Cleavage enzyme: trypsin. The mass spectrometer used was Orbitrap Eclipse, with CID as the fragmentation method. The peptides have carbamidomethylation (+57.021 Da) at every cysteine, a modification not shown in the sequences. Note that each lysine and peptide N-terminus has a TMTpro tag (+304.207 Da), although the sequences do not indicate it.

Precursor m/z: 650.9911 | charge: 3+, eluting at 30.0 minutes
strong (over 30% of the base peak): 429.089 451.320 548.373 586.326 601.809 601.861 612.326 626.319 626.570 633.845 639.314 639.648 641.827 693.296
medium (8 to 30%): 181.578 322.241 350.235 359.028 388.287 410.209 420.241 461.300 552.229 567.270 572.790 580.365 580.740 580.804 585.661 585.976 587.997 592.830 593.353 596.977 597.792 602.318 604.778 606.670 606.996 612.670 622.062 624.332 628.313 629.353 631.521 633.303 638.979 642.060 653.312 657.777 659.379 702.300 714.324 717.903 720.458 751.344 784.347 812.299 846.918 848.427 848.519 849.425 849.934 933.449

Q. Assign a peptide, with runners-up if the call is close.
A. RCS(+79.97)EGEGATAPK [firm, 99%]

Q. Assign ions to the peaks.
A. 410.21 (b4-H3PO4 2+) | 451.32 (y1) | 548.37 (y2) | 552.23 (b6 2+) | 567.27 (b8-H3PO4 2+) | 580.74 (b7 2+) | 593.35 (a2) | 653.31 (b10-H3PO4 2+) | 657.78 (b9-H2O 2+) | 693.30 (b10-H2O 2+) | 702.30 (b10 2+) | 720.46 (y4) | 848.52 (y6)

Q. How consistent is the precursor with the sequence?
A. Calculated m/z: 650.9915; error: -0.6 ppm.

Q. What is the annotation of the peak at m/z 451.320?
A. Peak m/z 451.320 -> y1: the last residue (K), charge 1+.